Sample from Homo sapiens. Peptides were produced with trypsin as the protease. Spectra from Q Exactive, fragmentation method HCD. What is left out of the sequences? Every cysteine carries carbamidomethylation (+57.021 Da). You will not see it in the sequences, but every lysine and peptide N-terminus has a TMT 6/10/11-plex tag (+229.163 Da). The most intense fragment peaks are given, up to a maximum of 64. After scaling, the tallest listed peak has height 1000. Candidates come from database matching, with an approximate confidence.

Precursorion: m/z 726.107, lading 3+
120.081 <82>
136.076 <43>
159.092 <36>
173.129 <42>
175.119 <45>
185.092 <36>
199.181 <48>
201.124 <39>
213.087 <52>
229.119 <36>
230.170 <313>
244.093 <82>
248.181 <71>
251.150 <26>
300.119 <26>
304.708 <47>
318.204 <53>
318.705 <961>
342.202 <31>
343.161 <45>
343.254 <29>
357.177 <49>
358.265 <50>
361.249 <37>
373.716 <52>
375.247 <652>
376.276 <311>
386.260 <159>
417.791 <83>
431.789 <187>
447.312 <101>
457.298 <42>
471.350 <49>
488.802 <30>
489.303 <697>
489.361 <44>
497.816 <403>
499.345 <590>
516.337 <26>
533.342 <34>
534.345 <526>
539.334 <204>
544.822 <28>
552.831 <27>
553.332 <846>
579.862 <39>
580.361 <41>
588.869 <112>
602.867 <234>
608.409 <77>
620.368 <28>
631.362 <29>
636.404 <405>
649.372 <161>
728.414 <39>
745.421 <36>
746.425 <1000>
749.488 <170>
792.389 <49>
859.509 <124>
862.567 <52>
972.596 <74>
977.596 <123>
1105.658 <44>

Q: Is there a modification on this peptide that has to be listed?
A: No modification to report.

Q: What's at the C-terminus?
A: Lysine, written K.

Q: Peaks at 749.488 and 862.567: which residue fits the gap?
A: The gap equals 113.079 and corresponds to leucine or isoleucine (L/I), which has a residue mass of 113.084.

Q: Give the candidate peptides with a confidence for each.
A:
1. GVIHLIDQVLIPDSAK (confidence 0.99)

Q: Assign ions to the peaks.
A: 746.425 y5, 318.705 b4++, 553.332 b8++, 489.303 b7++, 375.247 b5++, 499.345 b3, 534.345 y3, 636.404 b4, 230.170 tag ion, 376.276 y1, 602.867 b9++, 431.789 b6++, 749.488 b5, 649.372 y4, 386.260 b2, 859.509 y6, 977.596 b7, 447.312 y2, 244.093 int(DQ), 608.409 a4, 972.596 y7, 373.716 y5++, 862.567 b6, 213.087 int(PD), 358.265 a2, 471.350 a3, 357.177 int(IDQ), 343.161 int(DQV), 1105.658 b8, 201.124 int(ID-CO), 728.414 y5-H2O, 229.119 int(ID), 185.092 int(PD-CO), 342.202 int(LID), 631.362 y4-H2O, 544.822 b8-NH3++, 251.150 int(IH), 300.119 int(PDS), 516.337 y3-H2O